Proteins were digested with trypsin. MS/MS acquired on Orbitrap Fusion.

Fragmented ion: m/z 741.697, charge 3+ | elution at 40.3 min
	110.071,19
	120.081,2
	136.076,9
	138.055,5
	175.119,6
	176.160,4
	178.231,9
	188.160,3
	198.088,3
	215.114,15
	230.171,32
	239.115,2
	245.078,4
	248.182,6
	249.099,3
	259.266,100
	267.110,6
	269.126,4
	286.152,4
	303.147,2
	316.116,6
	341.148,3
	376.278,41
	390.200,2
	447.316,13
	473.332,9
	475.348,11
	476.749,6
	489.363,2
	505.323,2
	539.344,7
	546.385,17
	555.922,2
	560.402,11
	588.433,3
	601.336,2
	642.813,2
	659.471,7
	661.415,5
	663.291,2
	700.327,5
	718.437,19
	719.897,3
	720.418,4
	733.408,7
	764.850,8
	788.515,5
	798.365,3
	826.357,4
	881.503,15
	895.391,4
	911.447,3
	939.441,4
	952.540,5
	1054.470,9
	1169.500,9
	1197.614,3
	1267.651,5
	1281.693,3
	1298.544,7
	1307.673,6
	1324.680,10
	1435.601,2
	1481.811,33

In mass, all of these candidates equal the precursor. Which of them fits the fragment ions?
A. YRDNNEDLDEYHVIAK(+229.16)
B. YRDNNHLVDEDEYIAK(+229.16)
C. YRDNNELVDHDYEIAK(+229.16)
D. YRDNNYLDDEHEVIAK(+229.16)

YRDNNYLDDEHEVIAK(+229.16), choice D.

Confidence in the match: 0.99
Marked peaks: Imm-H = 110.071; Imm-Y = 136.076; cleaved tag = 230.171; b2-NH3 = 303.147; y1 = 376.278; y2 = 447.316; y3 = 560.402; y4 = 659.471; b5 = 663.291; y5 = 788.515; a6 = 798.365; b6 = 826.357; a7 = 911.447; b7 = 939.441; b8 = 1054.470; b9 = 1169.500; y9-NH3 = 1267.651; b10 = 1298.544; b11 = 1435.601